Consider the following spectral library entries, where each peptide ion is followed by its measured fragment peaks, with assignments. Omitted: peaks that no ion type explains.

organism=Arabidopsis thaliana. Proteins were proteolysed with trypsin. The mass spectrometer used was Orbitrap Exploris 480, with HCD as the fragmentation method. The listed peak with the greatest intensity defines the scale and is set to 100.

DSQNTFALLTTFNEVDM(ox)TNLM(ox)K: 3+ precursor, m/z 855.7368
[
- 120.081 / 100% <immonium F>
- 129.103 / 20% <y1-H2O>
- 147.113 / 33% <y1>
- 175.072 / 17% <a2>
- 185.056 / 9% <b2-H2O>
- 215.140 / 11% <internal-LT>
- 216.099 / 27% <internal-SQ>
- 219.114 / 18% <internal-FA>
- 226.083 / 19% <internal-NE-H2O>
- 243.109 / 9% <internal-QN>
- 244.094 / 36% <internal-NE>
- 294.150 / 39% <y2>
- 313.115 / 23% <b3-H2O>
- 331.125 / 13% <b3>
- 363.167 / 12% <internal-NTF>
- 391.162 / 11% <internal-FNE>
- 407.235 / 22% <y3>
- 428.143 / 9% <b4-NH3>
- 445.167 / 12% <b4>
- 521.280 / 19% <y4>
- 528.209 / 10% <b5-H2O>
- 546.217 / 25% <b5>
- 622.326 / 17% <y5>
- 675.275 / 17% <b6-H2O>
- 769.359 / 19% <y6>
- 820.390 / 57% <y7-CH4SO>
- 859.398 / 25% <b8-H2O>
- 860.391 / 21% <b8-NH3>
- 877.403 / 19% <b8>
- 884.389 / 84% <y7>
- 919.461 / 20% <y8-CH4SO>
- 973.464 / 11% <b9-NH3>
- 983.453 / 55% <y8>
- 990.489 / 18% <b9>
- 1048.503 / 16% <y9-CH4SO>
- 1112.500 / 13% <y9>
- 1162.546 / 32% <y10-CH4SO>
- 1226.550 / 39% <y10>
- 1309.612 / 20% <y11-CH4SO>
- 1373.617 / 20% <y11>
- 1474.658 / 13% <y12>
- 1575.694 / 9% <y13>
]
Assignment confidence: 0.99